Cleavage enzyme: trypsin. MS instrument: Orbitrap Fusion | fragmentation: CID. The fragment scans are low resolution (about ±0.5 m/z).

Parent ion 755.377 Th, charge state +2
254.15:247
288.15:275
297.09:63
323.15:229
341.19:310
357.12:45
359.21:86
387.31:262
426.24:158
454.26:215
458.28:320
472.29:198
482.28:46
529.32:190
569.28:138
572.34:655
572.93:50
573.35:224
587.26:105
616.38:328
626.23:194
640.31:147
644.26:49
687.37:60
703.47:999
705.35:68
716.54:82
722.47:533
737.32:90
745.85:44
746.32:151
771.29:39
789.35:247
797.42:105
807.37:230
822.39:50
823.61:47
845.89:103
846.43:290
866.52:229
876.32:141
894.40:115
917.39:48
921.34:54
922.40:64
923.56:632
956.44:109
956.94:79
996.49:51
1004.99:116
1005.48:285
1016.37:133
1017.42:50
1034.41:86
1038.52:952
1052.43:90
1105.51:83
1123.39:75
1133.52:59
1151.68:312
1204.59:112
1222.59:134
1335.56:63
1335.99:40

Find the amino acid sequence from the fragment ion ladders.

Charge 2+ and m/z 755.377 put the neutral mass of the precursor at 1508.739 Da.

y-ion series, C-terminus onward, starting at 19.018 (water plus a proton):
y2 288.15: +269.13 = perhaps L/I + R (order unknown)
y3 387.31: +99.16 = V
y4 458.28: +70.97 = A
y5 529.32: +71.04 = A
y6 616.38: +87.06 = S
y7 703.47: +87.09 = S
y8 866.52: +163.05 = Y
y9 923.56: +57.04 = G
y10 1038.52: +114.96 = D
y11 1151.68: +113.16 = L/I
The whole peptide (MH+) lies 358.07 above the last y ion, matching an unread stretch

b-ion series, N-terminus onward, starting at 1.007 (a proton):
b? 359.21: +358.20 = an unread stretch
b? 472.29: +113.08 = L/I
b? 587.26: +114.97 = D
b? 644.26: +57.00 = G
b? 807.37: +163.11 = Y
b? 894.40: +87.03 = S
b? 1052.43: +158.03 = perhaps A + S, or G + T (order unknown)
b? 1123.39: +70.96 = A
b? 1222.59: +99.20 = V
b? 1335.56: +112.97 = L/I
What remains between the final b ion and the whole peptide (MH+, less water)? 156.18 = R

That gives <gap 358.20>LDGYSSAAVLR; these steps do not settle the rest. I and L are not distinguished.

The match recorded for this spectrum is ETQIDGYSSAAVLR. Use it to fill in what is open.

The gap of 358.20 is ETQ, calculated 358.149.
Total: 1508.747 Da calculated, 1508.739 Da from the precursor.

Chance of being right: 99%
Peak assignments: y2 288.15; b3-H2O 341.19; b3 359.21; y3 387.31; b4-H2O 454.26; y4 458.28; b4 472.29; y5 529.32; b5-H2O 569.28; b5 587.26; y6 616.38; b6-H2O 626.23; y12^2 640.31; b6 644.26; y7 703.47; prec-H2O^2 746.32; b7-H2O 789.35; b7 807.37; y8 866.52; b8-H2O 876.32; b8 894.40; y9 923.56; b10-H2O 1034.41; y10 1038.52; b10 1052.43; b11-H2O 1105.51; b11 1123.39; y11-H2O 1133.52; y11 1151.68; b12-H2O 1204.59; b12 1222.59; b13 1335.56